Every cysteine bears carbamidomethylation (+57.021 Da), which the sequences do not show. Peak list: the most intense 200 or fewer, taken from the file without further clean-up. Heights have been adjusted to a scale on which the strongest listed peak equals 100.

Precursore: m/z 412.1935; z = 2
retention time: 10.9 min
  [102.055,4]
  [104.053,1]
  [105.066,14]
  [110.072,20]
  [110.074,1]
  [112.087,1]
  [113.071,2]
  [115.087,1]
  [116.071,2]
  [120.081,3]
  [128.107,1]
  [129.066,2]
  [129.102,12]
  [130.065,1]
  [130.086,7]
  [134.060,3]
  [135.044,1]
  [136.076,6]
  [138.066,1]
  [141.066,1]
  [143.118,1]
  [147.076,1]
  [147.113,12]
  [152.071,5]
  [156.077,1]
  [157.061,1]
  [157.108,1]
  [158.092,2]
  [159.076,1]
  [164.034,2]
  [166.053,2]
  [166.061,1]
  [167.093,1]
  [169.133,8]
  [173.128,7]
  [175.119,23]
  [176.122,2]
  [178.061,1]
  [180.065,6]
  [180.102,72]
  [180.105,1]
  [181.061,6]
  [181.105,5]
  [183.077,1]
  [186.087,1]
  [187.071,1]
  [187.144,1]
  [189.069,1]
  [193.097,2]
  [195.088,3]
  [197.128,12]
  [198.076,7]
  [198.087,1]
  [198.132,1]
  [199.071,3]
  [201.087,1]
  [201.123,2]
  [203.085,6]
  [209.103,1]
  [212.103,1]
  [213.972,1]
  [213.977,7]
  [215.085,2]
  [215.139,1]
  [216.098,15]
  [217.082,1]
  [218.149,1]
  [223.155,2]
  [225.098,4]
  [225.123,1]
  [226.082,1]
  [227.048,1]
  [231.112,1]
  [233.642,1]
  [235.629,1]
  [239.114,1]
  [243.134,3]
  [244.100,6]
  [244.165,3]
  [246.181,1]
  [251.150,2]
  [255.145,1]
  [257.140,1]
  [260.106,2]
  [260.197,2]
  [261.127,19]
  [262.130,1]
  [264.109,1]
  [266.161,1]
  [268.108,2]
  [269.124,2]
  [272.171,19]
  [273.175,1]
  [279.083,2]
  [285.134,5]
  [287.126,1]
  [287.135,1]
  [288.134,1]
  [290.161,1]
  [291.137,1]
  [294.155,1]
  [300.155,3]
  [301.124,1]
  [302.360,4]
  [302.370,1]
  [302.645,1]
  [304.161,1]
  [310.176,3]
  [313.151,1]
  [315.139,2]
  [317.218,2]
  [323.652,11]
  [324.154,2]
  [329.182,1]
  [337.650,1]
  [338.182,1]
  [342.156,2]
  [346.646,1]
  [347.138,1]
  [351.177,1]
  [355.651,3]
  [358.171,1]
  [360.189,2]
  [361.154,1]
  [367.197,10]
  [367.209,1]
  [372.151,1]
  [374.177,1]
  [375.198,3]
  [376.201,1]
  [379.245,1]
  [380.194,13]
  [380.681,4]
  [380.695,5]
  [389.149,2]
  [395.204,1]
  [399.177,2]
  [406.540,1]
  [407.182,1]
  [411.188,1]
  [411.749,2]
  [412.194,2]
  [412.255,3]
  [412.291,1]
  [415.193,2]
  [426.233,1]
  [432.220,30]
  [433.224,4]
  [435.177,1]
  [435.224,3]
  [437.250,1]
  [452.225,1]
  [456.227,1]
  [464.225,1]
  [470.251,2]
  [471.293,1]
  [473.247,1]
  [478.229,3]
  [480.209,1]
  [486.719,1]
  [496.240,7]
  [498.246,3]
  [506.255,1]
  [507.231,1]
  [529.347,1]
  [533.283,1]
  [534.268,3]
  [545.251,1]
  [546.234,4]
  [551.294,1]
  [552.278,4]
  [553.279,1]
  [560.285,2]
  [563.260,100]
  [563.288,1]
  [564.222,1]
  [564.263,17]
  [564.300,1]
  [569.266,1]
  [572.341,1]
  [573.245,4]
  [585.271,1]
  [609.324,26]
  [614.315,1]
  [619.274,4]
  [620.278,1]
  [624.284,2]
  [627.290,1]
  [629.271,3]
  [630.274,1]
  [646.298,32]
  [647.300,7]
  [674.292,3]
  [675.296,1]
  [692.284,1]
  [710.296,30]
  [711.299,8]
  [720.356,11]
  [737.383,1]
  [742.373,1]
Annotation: 102.055 Imm-E | 104.053 Imm-M | 112.087 Imm-R-17 | 157.108 y1-18 | 158.092 y1-17 | 175.119 y1 | 176.122 y1 13C | 197.128 b2-64 | 198.132 b2-64 13C | 260.106 internal MGA | 261.127 b2 | 262.130 b2 13C | 287.135 y2-17 | 304.161 y2 | 323.652 y6-64^2 | 324.154 y6-64^2 13C | 346.646 y6-18^2 | 347.138 y6-17^2 | 355.651 y6^2 | 358.171 y3-17 | 375.198 y3 | 376.201 y3 13C | 380.194 prec-64^2 | 380.695 prec-64^2 13C | 389.149 internal MGAE | 412.194 prec^2 | 415.193 y4-17 | 432.220 y4 | 433.224 y4 13C | 456.227 b5-64 | 545.251 y5-18 | 546.234 y5-17 | 563.260 y5 | 564.263 y5 13C | 585.271 b6-64 | 646.298 y6-64 | 647.300 y6-64 13C | 692.284 y6-18 | 710.296 y6 | 711.299 y6 13C
Top hit: IM[Oxidation]MGAER (99%)
PTMs: oxidation on M2 | Formula: C32H58N10O11S2 | Monoisotopic mass: 822.3728 Da | Explained intensity: 42% | Bonds covered: 6 of 6 | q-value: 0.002 | Protein's organism: Legionella pneumophila | Neutral mass: 822.372 Da | Residues the ladder does not order: none

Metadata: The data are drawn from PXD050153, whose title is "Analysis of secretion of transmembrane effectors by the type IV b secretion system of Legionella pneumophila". Species of origin: Legionella pneumophila. The sample was digested using trypsin. Peptides were fragmented with HCD and the spectra were recorded on Q Exactive.